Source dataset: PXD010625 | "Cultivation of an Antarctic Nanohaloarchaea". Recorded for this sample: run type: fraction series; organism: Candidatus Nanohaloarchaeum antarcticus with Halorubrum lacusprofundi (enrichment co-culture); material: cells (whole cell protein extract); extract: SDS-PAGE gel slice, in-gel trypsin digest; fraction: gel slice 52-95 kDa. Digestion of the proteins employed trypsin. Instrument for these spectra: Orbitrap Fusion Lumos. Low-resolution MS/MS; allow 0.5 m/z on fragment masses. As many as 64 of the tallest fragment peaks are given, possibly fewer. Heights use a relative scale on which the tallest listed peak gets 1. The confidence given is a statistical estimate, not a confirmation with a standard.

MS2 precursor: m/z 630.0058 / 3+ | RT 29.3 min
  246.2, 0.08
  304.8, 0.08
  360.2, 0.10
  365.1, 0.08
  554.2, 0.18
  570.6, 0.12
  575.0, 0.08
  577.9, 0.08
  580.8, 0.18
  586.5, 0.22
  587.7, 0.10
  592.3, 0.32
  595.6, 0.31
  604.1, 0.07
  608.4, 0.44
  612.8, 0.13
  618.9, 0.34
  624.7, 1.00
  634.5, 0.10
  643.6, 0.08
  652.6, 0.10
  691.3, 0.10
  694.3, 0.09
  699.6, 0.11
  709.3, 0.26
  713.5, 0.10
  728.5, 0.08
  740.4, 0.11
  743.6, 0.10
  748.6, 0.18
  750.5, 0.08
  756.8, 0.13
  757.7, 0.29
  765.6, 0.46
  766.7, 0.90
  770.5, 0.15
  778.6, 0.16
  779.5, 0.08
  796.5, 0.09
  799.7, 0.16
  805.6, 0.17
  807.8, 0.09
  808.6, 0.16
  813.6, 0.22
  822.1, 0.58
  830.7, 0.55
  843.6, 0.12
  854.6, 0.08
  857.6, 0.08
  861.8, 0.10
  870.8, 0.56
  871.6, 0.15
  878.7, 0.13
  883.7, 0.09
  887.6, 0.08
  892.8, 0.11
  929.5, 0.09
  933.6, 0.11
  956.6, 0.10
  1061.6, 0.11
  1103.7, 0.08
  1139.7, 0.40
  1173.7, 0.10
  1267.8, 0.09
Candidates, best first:
1) NNKNNEAFLDRVNIVK (confident)
Mods: none
Formula: C81H134N26O26
Precursor mass error: -0.4 ppm
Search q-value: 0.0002
Observed mass: 1886.996 Da
Interpreted peaks: 246.2 y(2) +VK | 728.5 y(6) | 365.1 y(6)(2+) | 843.6 y(7) +D | 956.6 y(8) +L | 1103.7 y(9) +F | 652.6 y(11)(2+) +EA | 709.3 y(12)(2+) +N | 766.7 y(13)(2+) +N | 830.7 y(14)(2+) +K | 887.6 y(15)(2+) +N | 592.3 y(15)(3+) | 580.8 b(10)(2+) | 765.6 b(13)(2+) +RVN | 822.1 b(14)(2+) +I | 699.6 b(12)-H2O(2+) | 554.2 y(14)(3+) or y(5)-H2O